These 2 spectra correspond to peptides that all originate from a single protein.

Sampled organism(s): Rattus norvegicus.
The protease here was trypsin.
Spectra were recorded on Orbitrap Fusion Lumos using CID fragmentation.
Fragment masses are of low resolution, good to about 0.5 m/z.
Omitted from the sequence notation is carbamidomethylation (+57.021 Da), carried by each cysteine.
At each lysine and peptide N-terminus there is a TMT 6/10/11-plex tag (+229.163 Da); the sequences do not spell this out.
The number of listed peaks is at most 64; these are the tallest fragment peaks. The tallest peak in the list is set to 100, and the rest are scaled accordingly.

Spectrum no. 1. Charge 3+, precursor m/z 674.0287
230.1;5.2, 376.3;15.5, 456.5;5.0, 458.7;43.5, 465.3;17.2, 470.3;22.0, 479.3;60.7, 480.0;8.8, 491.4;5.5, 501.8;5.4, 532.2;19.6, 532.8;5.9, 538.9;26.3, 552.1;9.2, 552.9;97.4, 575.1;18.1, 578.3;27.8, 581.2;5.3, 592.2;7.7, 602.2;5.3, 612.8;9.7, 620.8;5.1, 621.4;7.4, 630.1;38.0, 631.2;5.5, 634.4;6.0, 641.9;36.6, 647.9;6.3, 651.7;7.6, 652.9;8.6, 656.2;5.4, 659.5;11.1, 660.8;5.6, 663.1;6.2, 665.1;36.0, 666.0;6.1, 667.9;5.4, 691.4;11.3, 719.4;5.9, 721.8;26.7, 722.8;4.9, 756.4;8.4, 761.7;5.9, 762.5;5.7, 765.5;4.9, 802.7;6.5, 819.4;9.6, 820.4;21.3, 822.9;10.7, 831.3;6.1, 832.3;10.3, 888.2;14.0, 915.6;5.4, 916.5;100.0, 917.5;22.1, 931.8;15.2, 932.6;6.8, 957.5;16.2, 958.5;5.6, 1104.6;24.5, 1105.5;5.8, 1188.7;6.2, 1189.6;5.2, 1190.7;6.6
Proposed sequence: MQVMTHFPGAISDK (prob. 99%)
Interpreted peaks: [(376.3, "y1"), (491.4, "y2"), (578.3, "y3"), (691.4, "y4"), (819.4, "y6"), (916.5, "y7"), (458.7, "y7++"), (532.2, "y8++"), (651.7, "y10++"), (719.4, "b4"), (820.4, "b5"), (957.5, "b6"), (479.3, "b6++"), (1104.6, "b7"), (552.9, "b7++"), (630.1, "b9++"), (665.1, "b10++"), (721.8, "b11++"), (765.5, "b12++"), (822.9, "b13++"), (756.4, "b12-H2O++"), (917.5, "y7 iso1"), (958.5, "b6 iso1"), (1105.5, "b7 iso1")]

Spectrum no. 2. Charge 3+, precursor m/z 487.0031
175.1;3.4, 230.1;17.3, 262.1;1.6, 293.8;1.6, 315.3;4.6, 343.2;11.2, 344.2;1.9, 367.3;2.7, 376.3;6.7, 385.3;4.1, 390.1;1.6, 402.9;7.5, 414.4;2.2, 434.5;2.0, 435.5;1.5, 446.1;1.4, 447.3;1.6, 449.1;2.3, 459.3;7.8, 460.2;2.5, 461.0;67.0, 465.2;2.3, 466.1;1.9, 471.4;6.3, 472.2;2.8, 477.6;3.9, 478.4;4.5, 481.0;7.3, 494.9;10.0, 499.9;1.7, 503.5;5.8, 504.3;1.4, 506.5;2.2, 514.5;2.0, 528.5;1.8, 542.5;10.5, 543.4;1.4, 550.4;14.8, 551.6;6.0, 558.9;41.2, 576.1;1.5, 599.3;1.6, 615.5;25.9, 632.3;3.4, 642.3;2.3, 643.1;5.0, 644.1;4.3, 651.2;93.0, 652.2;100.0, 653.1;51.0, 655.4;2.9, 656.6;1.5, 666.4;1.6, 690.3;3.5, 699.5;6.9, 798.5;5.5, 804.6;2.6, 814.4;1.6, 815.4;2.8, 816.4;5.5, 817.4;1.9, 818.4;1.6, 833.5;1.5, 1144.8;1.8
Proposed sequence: IQAIAKK (prob. 99%)
Interpreted peaks: [(376.3, "y1"), (804.6, "y3"), (402.9, "y3++"), (459.3, "y4++"), (494.9, "y5++"), (558.9, "y6++"), (343.2, "b1"), (471.4, "b2"), (655.4, "b4"), (315.3, "a1"), (542.5, "b3 or b6++"), (472.2, "b2 iso1")]

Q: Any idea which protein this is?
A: D-beta-hydroxybutyrate dehydrogenase, mitochondrial (Bdh1, P29147).

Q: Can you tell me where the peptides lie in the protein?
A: IQAIAKK (253-259), MQVMTHFPGAISDK (326-339).

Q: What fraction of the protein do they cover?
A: 21 of 343 residues, which is 6%.